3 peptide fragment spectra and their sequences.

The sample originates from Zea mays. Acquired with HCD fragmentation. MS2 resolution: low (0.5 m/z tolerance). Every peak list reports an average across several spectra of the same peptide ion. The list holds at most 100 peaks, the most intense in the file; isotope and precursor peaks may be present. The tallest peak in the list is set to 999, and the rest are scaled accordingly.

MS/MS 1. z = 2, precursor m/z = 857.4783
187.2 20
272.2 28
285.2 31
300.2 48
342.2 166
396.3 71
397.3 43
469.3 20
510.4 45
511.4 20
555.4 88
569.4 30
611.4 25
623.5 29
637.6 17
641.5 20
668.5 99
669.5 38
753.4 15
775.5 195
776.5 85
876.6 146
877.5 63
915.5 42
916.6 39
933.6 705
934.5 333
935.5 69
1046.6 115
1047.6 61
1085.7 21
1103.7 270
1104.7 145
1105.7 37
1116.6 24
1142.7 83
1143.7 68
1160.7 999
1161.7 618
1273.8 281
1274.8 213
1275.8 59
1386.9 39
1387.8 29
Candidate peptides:
- VDILIGGIGTGGTISGAGR | 0.90
Marked peaks:
a2	187.2
y3-H2O	285.2
a3	300.2
y4-H2O	342.2
b6	611.4
b7	668.5
b7 iso1	669.5
y9	775.5
y9 iso1	776.5
y10	876.6
y10 iso1	877.5
y11-H2O	915.5
y11	933.6
y11 iso1	934.5
y12	1046.6
y12 iso1	1047.6
y13-H2O	1085.7
y13	1103.7
y13 iso1	1104.7
y14-H2O	1142.7
y14	1160.7
y14 iso1	1161.7
y15	1273.8
y15 iso1	1274.8
y16	1386.9
y16 iso1	1387.8

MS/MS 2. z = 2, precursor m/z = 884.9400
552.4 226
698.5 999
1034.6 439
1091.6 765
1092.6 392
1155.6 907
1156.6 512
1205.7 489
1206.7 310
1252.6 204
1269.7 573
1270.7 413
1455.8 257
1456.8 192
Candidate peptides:
- TVIWNGPM(ox)GVFEFQK | 0.90
Marked peaks:
y5	698.5
y10	1155.6
y10 iso1	1156.6
y11-NH3	1252.6
y11	1269.7
y11 iso1	1270.7
y12	1455.8
y12 iso1	1456.8

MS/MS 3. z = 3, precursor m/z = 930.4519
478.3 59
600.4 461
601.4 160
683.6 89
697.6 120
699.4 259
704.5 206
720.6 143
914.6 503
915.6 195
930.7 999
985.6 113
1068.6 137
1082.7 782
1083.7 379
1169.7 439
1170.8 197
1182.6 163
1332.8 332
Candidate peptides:
- RVGDGDVGPNTGGM(ox)GAYSPAPIVTDELK | 0.90
Marked peaks:
b6	600.4
b6 iso1	601.4
b7	699.4
y6	704.5
b16-H2O 2+	720.6
y8	914.6
y8 iso1	915.6
y9	985.6
b11	1068.6
y10	1082.7
y10 iso1	1083.7
y11	1169.7
y11 iso1	1170.8
b13	1182.6
y12	1332.8